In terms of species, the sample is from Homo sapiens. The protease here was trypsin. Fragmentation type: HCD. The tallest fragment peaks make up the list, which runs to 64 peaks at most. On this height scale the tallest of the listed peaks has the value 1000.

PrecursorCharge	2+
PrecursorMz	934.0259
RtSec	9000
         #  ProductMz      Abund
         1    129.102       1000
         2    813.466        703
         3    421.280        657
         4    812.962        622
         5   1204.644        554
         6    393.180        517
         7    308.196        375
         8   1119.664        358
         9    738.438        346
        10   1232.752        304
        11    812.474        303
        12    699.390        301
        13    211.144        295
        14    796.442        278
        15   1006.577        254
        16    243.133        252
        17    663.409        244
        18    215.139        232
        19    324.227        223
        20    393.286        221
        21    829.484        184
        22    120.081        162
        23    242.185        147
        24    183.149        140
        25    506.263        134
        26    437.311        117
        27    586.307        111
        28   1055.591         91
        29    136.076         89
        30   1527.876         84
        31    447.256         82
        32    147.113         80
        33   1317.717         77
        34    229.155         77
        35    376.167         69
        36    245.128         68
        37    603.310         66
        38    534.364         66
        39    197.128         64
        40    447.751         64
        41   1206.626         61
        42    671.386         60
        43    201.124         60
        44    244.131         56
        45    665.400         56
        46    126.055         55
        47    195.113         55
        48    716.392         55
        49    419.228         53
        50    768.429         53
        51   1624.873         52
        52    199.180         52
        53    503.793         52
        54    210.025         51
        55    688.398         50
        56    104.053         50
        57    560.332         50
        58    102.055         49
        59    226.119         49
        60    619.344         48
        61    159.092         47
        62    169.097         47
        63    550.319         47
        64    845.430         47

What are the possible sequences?
LEPPLIPFMPLLIKDM (99%)

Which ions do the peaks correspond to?
- y14++ 13C, 813.466
- internal PPLI, 421.280
- y14++, 812.962
- y10, 1204.644
- y3, 393.180
- internal PPL, 308.196
- internal PLIPFM, 699.390
- b2, 243.133
- b6, 663.409
- a2, 215.139
- internal PLI, 324.227
- y7, 829.484
- F immonium, 120.081
- y4, 506.263
- internal PLLI, 437.311
- internal PFMPL, 586.307
- y13, 1527.876
- y11, 1317.717
- internal PFM, 376.167
- internal PPLIPF, 665.400
- b4-H2O, 419.228
- M immonium, 104.053
- E immonium, 102.055
- y5, 619.344
- b5, 550.319

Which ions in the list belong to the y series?
y3, y4, y5, y7, y10, y11, y13 and y14.

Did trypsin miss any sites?
1 missed: after K14.